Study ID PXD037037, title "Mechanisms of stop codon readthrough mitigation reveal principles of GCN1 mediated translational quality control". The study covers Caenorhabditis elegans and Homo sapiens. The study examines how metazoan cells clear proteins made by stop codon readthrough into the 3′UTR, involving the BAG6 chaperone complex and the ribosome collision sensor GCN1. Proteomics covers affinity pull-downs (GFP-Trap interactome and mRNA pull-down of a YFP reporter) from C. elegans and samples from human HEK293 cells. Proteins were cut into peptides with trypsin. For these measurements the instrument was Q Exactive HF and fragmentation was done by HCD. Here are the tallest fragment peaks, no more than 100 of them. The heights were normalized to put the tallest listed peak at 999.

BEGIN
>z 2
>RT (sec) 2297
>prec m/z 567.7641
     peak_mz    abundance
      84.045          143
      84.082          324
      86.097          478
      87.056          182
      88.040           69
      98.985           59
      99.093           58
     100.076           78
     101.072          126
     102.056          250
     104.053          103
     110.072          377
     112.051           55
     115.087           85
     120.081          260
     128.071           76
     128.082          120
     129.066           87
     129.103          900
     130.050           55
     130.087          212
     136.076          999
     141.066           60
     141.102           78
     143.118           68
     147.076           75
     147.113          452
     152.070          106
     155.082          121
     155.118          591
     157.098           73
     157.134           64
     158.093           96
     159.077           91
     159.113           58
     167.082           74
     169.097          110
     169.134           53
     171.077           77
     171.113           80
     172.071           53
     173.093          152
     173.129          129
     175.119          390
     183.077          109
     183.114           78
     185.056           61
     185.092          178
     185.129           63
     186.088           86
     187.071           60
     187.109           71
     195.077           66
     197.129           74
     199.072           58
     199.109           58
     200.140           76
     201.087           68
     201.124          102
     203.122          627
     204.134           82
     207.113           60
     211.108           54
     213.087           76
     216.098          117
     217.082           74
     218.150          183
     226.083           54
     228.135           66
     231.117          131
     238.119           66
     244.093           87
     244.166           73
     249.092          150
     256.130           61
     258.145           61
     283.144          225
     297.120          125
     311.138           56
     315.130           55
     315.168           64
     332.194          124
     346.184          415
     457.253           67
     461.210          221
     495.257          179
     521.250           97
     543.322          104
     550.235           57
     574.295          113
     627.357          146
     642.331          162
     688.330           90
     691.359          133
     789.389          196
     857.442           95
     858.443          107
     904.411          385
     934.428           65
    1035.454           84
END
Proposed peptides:
1. VMN(+0.98)TNIDGNR, probability 0.99
Elemental formula: C44H75N15O18S
Precursor error: +0.1 ppm
Share of listed intensity explained: 24%
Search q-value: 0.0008
Observed mass: 1133.514 Da
Fragment assignments: 86.097 is imm(L/I) | 87.056 is imm(N) | 88.040 is imm(D) | 104.053 is imm(M) | 158.093 is y1-NH3+ | 175.119 is y1+ | 203.122 is a2+ | 231.117 is b2+ | 346.184 is y3+ | 461.210 is y4+ | 574.295 is y5+ | 789.389 is y7+ | 904.411 is y8+ | 1035.454 is y9+